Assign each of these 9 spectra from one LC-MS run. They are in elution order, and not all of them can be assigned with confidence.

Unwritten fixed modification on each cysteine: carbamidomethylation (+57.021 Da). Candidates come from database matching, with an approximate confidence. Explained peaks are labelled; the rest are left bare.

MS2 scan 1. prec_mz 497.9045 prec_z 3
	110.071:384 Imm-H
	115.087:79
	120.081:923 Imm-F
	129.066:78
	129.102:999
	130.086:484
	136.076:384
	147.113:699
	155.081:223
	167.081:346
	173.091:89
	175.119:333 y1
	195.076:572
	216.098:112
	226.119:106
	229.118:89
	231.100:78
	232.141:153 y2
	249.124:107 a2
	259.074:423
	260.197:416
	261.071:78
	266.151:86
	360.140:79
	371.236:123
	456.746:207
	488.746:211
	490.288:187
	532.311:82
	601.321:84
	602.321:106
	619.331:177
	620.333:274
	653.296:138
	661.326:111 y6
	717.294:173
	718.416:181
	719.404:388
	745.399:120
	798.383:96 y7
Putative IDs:
1. FEGNFVHGEKN[Deamidated]GR (confidence 35%)
2. something else (confidence 65%)
Neutral mass: 1490.692 Da

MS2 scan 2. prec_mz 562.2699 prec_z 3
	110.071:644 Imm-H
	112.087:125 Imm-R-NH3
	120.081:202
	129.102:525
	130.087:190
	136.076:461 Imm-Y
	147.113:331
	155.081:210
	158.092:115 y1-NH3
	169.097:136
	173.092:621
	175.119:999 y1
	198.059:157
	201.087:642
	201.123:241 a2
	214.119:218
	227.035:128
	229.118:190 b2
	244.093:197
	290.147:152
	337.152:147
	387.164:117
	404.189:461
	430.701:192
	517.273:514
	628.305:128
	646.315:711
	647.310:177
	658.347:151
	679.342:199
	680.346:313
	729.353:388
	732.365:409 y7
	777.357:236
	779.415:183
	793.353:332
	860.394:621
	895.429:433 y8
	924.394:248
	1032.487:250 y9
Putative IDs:
1. IDVEGHHYGPSSTQR at M+2 (confidence 90%)
Formula: C71H107N23O25
Monoisotopic mass: 1681.7808 Da
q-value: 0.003
Neutral mass: 1683.788 Da (M+2 peak)

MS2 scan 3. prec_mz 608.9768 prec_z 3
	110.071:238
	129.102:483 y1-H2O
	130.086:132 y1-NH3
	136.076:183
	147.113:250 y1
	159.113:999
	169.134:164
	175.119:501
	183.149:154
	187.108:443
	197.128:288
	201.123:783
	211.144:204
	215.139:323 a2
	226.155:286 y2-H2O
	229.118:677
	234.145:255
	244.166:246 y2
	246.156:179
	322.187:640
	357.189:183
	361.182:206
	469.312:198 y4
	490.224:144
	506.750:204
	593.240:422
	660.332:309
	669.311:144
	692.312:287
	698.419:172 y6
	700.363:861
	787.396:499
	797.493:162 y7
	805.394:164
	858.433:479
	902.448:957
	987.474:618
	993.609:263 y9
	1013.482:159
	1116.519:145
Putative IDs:
1. ELN[Deamidated]NACEPVVTQPKPK (confidence 45%)
2. ELNN[Deamidated]ACEPVVTQPKPK (confidence 40%)
3. something else (confidence 15%)
Neutral mass: 1823.909 Da

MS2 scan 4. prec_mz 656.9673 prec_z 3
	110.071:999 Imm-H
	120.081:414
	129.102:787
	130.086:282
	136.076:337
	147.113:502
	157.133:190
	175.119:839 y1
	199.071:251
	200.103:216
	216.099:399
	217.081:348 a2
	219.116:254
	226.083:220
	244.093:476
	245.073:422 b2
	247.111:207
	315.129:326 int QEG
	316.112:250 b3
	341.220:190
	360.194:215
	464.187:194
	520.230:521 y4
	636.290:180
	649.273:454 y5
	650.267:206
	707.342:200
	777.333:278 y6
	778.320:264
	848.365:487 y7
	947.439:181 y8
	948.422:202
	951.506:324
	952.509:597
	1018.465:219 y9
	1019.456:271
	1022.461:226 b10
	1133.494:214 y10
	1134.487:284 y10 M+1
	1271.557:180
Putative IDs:
1. N[Deamidated]EAIQAAHDAVAQEGQCR (confidence 60%)
2. NEAIQ[Deamidated]AAHDAVAQEGQCR (confidence 20%)
3. something else (confidence 20%)
Neutral mass: 1967.880 Da

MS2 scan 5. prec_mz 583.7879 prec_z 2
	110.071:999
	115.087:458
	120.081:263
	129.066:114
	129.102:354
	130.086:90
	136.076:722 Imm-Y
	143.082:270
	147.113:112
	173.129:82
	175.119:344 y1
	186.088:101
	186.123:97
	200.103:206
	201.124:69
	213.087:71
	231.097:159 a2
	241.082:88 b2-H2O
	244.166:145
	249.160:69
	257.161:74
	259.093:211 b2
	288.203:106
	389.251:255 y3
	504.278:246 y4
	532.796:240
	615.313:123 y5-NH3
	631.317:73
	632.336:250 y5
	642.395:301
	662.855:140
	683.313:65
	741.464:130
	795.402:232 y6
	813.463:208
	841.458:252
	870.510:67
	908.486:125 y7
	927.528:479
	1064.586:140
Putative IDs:
1. EELYQN[Deamidated]LTR (confidence 99%)
Formula: C50H79N13O19
Monoisotopic mass: 1165.5615 Da
Mass error: -0.2 ppm
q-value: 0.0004
Neutral mass: 1165.561 Da

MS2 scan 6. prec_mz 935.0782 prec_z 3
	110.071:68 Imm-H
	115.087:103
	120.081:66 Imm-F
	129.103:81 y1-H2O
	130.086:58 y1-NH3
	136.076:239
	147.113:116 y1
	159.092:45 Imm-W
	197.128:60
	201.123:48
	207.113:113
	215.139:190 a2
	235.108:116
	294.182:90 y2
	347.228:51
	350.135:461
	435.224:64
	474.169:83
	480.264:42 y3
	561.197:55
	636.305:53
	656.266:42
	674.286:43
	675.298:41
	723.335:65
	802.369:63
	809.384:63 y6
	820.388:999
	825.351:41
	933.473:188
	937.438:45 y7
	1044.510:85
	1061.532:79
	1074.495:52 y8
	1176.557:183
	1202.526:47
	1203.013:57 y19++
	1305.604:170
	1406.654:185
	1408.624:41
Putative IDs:
1. EIRSQLECHSDQN[Deamidated]MHQAEEWFK (confidence 30%)
2. EIRSQLECHSDQNMHQAEEWFK at M+1 (confidence 25%)
3. EIRSQ[Deamidated]LECHSDQNMHQAEEWFK (confidence 20%)
4. EIRSQLECHSDQ[Deamidated]NMHQAEEWFK (confidence 10%)
Neutral mass: 2802.213 Da

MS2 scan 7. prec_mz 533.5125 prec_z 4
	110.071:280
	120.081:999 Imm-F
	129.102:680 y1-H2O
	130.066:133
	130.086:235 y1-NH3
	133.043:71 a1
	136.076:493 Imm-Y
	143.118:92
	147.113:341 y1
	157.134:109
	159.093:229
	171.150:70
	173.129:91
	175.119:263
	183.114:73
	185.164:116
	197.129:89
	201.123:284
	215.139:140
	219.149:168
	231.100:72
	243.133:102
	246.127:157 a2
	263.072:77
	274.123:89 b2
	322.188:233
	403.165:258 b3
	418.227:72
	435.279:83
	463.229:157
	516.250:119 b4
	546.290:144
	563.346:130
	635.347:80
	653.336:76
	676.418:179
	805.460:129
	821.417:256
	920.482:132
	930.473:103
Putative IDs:
1. CLELFTELAEDKEN[Deamidated]YKK (confidence 60%)
2. CLELFTELAEDKENYKK at M+1 (confidence 5%)
3. something else (confidence 35%)
Neutral mass: 2130.021 Da

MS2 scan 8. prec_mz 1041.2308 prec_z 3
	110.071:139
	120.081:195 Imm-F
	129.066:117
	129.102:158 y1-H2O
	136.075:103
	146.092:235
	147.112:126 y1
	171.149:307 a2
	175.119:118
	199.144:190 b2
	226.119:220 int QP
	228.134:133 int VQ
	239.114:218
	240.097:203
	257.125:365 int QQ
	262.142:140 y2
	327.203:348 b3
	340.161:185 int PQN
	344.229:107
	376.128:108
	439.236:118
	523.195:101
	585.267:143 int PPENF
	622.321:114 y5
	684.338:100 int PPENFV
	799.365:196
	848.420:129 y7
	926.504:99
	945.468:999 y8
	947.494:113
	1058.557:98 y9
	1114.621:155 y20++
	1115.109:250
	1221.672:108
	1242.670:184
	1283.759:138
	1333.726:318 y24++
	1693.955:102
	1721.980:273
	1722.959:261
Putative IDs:
1. VVQQPQNVSTFINRPALGILPPENFVDK at M+1 (confidence 75%)
2. VVQQPQNVSTFIN[Deamidated]RPALGILPPENFVDK (confidence 5%)
3. VVQQ[Deamidated]PQNVSTFINRPALGILPPENFVDK (confidence 5%)
4. something else (confidence 15%)
Neutral mass: 3120.671 Da (M+1 peak)

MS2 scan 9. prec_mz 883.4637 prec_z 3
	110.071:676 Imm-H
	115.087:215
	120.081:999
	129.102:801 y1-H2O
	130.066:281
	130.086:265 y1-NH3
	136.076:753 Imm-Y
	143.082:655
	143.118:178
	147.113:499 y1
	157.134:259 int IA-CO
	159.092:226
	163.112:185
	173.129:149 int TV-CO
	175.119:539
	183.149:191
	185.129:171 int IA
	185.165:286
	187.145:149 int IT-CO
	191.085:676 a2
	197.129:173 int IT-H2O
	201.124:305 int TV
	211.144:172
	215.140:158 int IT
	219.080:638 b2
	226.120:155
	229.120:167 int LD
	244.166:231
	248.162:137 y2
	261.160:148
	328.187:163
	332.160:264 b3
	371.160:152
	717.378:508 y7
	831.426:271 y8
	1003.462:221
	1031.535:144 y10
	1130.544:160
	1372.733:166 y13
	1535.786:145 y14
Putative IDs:
1. SMIASTAITVHYLDLSLNPSGEVTK at M+1 (confidence 90%)
Formula: C116H191N29O39S
Monoisotopic mass: 2646.3575 Da
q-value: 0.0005
Neutral mass: 2647.369 Da (M+1 peak)

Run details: Sample source (organism): Oryctolagus cuniculus. Sample details: material: brain-derived extracellular vesicles. Proteolysis: trypsin. The experiment used Orbitrap Exploris 240 as its mass spectrometer.